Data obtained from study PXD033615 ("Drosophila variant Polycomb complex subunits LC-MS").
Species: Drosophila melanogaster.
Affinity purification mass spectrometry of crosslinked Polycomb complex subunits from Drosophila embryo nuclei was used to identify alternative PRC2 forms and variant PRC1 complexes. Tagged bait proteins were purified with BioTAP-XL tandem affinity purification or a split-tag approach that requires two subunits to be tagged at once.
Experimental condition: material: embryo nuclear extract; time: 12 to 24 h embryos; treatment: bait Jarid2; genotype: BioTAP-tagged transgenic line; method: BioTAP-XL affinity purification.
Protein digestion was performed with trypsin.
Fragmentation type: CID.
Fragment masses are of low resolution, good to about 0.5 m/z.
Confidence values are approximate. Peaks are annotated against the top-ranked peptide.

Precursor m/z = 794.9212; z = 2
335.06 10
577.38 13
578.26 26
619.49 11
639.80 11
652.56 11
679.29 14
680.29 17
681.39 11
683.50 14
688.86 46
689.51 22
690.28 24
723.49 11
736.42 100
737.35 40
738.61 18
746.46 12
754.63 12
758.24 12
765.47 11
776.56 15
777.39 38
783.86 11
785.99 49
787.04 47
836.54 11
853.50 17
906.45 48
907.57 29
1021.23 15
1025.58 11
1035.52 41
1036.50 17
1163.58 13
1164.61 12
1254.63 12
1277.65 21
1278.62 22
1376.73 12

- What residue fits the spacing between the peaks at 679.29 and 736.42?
  Spacing 57.13 -> glycine (G), residue mass 57.02.

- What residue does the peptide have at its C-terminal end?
  Lysine (K).

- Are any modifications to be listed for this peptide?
  None to report.

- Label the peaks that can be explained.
  y3 +STK 335.06, y5 +GW 578.26, y6 +T 679.29, y7 +G 736.42, y9 +GI 906.45, y10 +E 1035.52, y12 +GA 1163.58, y13 +N 1277.65, y13++ 639.80, y14 +V 1376.73, y14++ 688.86, b7 683.50, b9 +GI 853.50, b13 1254.63, b9-NH3 836.54, p-H2O++ 785.99, y7 M+1 737.35, y9 M+1 907.57, y10 M+1 1036.50

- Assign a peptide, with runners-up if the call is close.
  VLVNGAEGIGTGWSTK
Certainty: 0.99

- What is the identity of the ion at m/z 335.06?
  You are looking at y3 at m/z 335.06, which corresponds to the last 3 residues (STK), charge 1+.

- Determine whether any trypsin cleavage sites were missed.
  No.

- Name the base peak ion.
  The annotation at m/z 736.42 is y7, which stands for the last 7 residues (GTGWSTK), charge 1+.